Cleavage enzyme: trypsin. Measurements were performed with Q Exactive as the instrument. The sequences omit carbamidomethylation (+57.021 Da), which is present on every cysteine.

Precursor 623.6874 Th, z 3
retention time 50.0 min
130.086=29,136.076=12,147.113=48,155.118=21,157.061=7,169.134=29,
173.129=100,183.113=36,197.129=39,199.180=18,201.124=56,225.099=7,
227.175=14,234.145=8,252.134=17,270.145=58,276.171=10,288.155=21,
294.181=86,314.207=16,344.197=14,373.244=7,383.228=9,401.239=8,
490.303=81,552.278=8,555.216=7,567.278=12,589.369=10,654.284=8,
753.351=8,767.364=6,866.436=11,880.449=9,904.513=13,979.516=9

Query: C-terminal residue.
Lysine, K.

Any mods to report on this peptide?
Negative.

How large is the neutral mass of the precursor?
1868.040 Da, calculated as (m/z − 1.00728) × 3.

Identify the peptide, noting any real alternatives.
LSSLLLNSHTDVVPVFK - firm

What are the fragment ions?
130.09 y1-NH3+; 147.11 y1+; 173.13 a2+; 183.11 b2-H2O+; 197.13 y3++; 199.18 internal LL-CO; 201.12 b2+; 225.10 internal SH; 227.18 internal LL; 270.15 b3-H2O+; 276.17 y2-H2O+; 288.16 b3+; 294.18 y2+; 314.21 internal SLL; 344.20 internal PVF; 373.24 a4+; 383.23 b4-H2O+; 401.24 b4+; 490.30 y4+; 589.37 y5+; 904.51 y8+